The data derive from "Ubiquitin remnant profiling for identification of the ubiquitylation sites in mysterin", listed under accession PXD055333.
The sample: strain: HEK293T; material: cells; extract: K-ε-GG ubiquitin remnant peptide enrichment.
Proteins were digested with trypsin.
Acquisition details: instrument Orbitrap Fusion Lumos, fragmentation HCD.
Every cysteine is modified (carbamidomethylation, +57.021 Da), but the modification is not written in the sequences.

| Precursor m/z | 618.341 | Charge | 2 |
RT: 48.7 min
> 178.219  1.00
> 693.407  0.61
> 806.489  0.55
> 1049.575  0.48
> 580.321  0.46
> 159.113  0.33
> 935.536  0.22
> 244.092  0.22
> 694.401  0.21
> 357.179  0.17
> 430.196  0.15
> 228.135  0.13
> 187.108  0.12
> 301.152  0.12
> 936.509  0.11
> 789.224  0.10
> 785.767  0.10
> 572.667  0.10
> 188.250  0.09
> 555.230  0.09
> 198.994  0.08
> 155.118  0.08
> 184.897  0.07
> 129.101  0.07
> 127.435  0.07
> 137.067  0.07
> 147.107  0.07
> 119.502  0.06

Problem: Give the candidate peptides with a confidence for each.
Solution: SVNELIYK(+114.04)R (almost certain, 99%)

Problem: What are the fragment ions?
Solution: 159.113 is a2+ | 187.108 is b2+ | 244.092 is int(NE) | 301.152 is b3+ | 357.179 is int(NEL) | 430.196 is b4+ | 580.321 is y3+ | 693.407 is y4+ | 806.489 is y5+ | 935.536 is y6+ | 1049.575 is y7+

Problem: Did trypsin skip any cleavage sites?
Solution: None were missed.

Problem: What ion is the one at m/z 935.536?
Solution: m/z 935.536 represents y6+, namely the last 6 residues (ELIYKR), charge 1+.

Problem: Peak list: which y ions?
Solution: y3, y4, y5, y6 and y7.